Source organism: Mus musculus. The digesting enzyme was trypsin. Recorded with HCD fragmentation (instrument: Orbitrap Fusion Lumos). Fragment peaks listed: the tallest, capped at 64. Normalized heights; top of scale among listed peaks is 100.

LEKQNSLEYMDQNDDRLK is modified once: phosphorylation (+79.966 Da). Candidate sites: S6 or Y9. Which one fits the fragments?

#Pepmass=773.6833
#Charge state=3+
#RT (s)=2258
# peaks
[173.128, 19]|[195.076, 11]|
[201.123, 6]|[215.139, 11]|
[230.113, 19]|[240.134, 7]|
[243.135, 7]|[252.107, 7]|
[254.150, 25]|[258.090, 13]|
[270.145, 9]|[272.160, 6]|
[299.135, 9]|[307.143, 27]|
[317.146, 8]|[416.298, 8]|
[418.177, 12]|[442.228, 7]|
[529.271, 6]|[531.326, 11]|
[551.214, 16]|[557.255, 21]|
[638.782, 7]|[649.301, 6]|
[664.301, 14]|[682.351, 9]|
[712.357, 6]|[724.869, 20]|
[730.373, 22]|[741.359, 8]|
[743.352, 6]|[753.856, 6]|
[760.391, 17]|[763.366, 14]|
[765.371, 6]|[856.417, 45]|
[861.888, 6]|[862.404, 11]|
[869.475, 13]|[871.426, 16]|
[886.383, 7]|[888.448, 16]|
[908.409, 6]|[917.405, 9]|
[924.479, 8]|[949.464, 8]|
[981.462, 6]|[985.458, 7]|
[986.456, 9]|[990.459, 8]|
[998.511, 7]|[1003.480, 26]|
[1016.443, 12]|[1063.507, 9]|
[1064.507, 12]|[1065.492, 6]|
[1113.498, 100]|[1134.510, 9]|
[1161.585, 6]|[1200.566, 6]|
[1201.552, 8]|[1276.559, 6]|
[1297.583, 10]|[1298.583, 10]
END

The answer is S6, corresponding to LEKQNS[+79.9663]LEYMDQNDDRLK. Supporting ion data: y10 2+ at 649.301 and y10 at 1297.583. Fit: S6, not Y9.

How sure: 0.99
Fragment annotation: 215.14: a2 | 243.14: b2 | 416.30: y3 | 531.33: y4 | 649.30: y10 2+ | 682.35: b6-H3PO4 | 760.39: y6 | 861.89: y14-H3PO4 2+ | 871.43: y7-NH3 | 888.45: y7 | 924.48: b8-H3PO4 | 985.46: y8-H2O | 986.46: y8-NH3 | 1003.48: y8 | 1134.51: y9 | 1297.58: y10 | 1298.58: y10 iso1
Likely also present: ASLYPC[+57.0215]PETPQER, charge 2, m/z 774.36; its peaks: 272.16: b3 | 529.27: y4 | 856.42: y7 | 1016.44: y8 | 1113.50: y9 | 1276.56: y10